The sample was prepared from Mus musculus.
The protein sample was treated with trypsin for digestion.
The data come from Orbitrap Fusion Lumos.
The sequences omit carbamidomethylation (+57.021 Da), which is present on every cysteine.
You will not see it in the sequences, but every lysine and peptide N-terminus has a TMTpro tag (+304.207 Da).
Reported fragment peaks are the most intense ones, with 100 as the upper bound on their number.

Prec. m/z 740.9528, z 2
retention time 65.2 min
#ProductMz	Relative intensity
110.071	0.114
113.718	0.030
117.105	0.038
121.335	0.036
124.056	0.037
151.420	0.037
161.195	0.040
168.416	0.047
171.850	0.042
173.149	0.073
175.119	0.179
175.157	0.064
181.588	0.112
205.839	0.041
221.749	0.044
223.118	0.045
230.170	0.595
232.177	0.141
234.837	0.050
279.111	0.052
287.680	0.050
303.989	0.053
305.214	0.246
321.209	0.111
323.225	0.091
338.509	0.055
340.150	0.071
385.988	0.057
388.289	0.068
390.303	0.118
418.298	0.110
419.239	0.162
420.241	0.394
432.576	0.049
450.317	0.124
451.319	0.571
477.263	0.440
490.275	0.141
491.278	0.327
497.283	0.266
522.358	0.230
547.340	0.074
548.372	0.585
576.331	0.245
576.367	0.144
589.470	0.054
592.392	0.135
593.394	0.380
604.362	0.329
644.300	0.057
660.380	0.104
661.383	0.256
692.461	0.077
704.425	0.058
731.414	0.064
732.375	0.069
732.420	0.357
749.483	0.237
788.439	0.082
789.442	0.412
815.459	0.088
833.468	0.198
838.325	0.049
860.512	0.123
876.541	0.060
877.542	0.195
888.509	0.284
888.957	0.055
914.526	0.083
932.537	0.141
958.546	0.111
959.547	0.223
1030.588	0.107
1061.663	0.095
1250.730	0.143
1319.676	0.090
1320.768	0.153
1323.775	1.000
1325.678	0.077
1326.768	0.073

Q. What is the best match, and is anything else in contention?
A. DALGAGVAAK
Confidence: 0.99

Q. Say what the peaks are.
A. y1+ (451.319) | b6+ (789.442) | b1+ (420.241) | y3+ (593.394) | b5+ (732.420) | b3+ (604.362) | b2+ (491.278) | b7+ (888.509) | b4+ (661.383) | intact tag (305.214) | y5+ (749.483) | y2+ (522.358) | b8+ (959.547) | y7+ (877.542) | a3+ (576.367) | y7-NH3+ (860.512) | b9+ (1030.588) | y9+ (1061.663) | y4+ (692.461) | a5+ (704.425)

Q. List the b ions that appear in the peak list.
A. b1, b2, b3, b4, b5, b6, b7, b8 and b9.

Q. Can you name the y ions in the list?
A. y1, y2, y3, y4, y5, y7 and y9.

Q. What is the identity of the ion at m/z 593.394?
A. The ion y3+ accounts for m/z 593.394: the last 3 residues (AAK), charge 1+.